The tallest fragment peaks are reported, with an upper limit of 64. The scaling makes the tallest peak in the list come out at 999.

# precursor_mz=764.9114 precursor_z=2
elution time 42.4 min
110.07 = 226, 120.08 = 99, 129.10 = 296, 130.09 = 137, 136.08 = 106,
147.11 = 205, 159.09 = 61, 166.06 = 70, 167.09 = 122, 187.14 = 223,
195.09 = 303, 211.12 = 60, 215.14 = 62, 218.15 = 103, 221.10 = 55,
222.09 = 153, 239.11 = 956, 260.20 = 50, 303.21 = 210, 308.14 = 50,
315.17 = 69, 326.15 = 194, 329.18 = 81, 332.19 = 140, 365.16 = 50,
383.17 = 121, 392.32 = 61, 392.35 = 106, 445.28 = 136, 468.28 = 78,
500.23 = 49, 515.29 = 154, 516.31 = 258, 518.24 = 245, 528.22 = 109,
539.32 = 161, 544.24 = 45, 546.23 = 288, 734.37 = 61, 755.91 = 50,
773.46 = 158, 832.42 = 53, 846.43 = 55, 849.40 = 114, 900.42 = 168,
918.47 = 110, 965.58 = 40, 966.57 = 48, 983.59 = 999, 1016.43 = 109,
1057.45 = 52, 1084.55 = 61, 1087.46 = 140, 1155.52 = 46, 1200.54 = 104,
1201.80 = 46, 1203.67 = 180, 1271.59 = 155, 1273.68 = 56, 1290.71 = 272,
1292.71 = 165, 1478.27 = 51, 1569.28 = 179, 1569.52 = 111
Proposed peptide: THSGYPLSGIALNAK, near certain
PTMs: none; Formula: C68H109N19O21; Calculated monoisotopic mass: 1527.8045 Da; Intensity explained: 65%; Backbone bonds with an ion: 11 of 14; Measured neutral mass: 1527.808 Da; Order taken from the database: T1-H2, P6-L7, S8-G9
What each peak is: Imm-H = 110.07; y1-H2O = 129.10; y1-NH3 = 130.09; Imm-Y = 136.08; y1 = 147.11; a2 = 211.12; y2 = 218.15; b2-H2O = 221.10; b2 = 239.11; b3-H2O = 308.14; y3-NH3 = 315.17; b3 = 326.15; int. SGIA = 329.18; y3 = 332.19; b4-H2O = 365.16; b4 = 383.17; y4 = 445.28; int. PLSGI = 468.28; y5 = 516.31; a5 = 518.24; b5-H2O = 528.22; int. PLSGIA = 539.32; b5 = 546.23; p-H2O^2+ = 755.91; y8 = 773.46; b9 = 900.42; y10-H2O = 965.58; y10-NH3 = 966.57; y10 = 983.59; b11 = 1084.55; y12 = 1203.67; y13-NH3 = 1273.68; y13 = 1290.71

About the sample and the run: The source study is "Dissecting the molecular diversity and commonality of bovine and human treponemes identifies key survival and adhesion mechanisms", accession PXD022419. Recorded for this sample: organism: Treponema phagedenis; material: cell pellet. enzyme=trypsin. The instrument in this experiment was Q Exactive.